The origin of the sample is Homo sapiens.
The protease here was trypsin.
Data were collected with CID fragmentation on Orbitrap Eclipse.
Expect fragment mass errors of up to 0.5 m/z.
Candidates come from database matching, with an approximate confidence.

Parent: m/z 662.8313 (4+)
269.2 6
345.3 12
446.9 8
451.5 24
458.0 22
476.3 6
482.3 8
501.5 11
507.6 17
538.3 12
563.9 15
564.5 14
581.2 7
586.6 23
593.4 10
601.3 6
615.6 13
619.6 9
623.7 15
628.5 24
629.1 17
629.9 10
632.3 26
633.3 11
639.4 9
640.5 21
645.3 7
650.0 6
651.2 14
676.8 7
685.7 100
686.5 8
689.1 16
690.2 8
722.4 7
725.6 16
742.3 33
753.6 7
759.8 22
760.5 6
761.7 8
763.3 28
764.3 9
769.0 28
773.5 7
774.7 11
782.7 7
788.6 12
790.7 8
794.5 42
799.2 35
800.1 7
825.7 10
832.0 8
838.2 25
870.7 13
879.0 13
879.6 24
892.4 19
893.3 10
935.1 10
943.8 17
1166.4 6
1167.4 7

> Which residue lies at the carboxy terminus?
Arginine (R).

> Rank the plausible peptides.
HMSEFMEC[Carbamidomethyl]NLNELVK[TMTpro]HGLR 0.99

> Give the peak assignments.
mz,ion
345.3,y3
482.3,y4
507.6,y6++
563.9,y7++
628.5,y8++
685.7,y9++
742.3,y10++
799.2,y11++
879.0,y12++
586.6,y12+++
943.8,y13++
722.4,y15+++
794.5,y17+++
269.2,b2
632.3,b5
763.3,b6
892.4,b7
446.9,b7++
1166.4,b9
640.5,b10++
761.7,b12++
769.0,b16+++
825.7,b18+++
633.3,b5 isotope
764.3,b6 isotope
893.3,b7 isotope

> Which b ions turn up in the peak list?
b2, b5, b6, b7, b9, b10, b12, b16 and b18.

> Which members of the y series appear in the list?
y3, y4, y6, y7, y8, y9, y10, y11, y12, y13, y15 and y17.

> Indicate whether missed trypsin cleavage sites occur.
Missed sites: 1, after K15.

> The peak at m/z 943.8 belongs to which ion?
Identity of m/z 943.8: y13++ - the last 13 residues (ECNLNELVKHGLR), charge 2+.